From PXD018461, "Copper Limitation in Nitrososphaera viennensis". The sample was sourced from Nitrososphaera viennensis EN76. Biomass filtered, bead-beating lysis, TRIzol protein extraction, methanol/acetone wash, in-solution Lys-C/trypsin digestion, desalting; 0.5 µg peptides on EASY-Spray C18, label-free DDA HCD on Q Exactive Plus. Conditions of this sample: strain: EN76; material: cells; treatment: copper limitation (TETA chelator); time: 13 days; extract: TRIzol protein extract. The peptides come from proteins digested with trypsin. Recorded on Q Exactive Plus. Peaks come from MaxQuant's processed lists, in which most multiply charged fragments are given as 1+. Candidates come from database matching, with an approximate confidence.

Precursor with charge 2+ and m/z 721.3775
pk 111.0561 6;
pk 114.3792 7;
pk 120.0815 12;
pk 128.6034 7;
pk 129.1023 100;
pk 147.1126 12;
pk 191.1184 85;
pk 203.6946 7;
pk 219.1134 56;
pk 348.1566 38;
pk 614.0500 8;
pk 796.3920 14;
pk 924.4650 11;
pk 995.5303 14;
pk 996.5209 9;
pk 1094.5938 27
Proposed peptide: AFEVAKDYGWKK (prob. 90%)
Monoisotopic mass: 1440.7402 Da | Mass error: +0.2 ppm | Bonds covered: 5 of 11 | Protein match: Putative isocitrate/isopropylmalate dehydrogenase (icd, A0A060HKT0) | Residues: 156-167 | Residues whose order the peaks leave open: A1-F2, A5-K6, D7-K11
Ion assignments: 129.1023 is y1-H2O; 191.1184 is a2; 219.1134 is b2; 348.1566 is b3; 1094.5938 is y9; 995.5303 is y8; 796.3920 is y6; 147.1126 is y1; 120.0815 is immonium F